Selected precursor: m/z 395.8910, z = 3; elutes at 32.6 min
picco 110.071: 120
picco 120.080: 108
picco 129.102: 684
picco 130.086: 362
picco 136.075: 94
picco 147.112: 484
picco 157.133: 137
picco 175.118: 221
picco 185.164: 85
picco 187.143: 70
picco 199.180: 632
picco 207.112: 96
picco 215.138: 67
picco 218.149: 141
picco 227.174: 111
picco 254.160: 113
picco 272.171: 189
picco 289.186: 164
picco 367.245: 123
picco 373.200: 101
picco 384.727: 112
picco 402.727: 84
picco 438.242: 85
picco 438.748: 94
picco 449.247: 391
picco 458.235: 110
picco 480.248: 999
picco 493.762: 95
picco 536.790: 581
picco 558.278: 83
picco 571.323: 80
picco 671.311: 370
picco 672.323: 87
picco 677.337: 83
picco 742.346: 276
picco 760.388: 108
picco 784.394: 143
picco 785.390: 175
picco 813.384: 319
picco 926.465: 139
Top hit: IIAQAREDAAK
Estimated probability: 0.99
PTMs: none; Calculated monoisotopic mass: 1184.6513 Da; Precursor mass error: -0.1 ppm; Bonds covered: 6 of 10; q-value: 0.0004; From protein: ATP synthase subunit b (atpF, A0A3E2VHK8); Residues: 92-102; Residues whose order the peaks leave open: A3-Q4, A5-D8
Labelled peaks: 129.102 y(1)-H2O; 130.086 y(1)-NH3; 147.112 y(1); 199.180 a(2); 218.149 y(2); 227.174 b(2); 289.186 y(3); 449.247 b(8)^2+; 480.248 y(9)^2+; 536.790 y(10)^2+; 672.323 y(6)-NH3; 760.388 y(7)

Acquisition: Sample details: material: cell lysate; treatment: vehicle (DMSO); time: 4 h. Digestion was done with trypsin. Instrument = Orbitrap Fusion.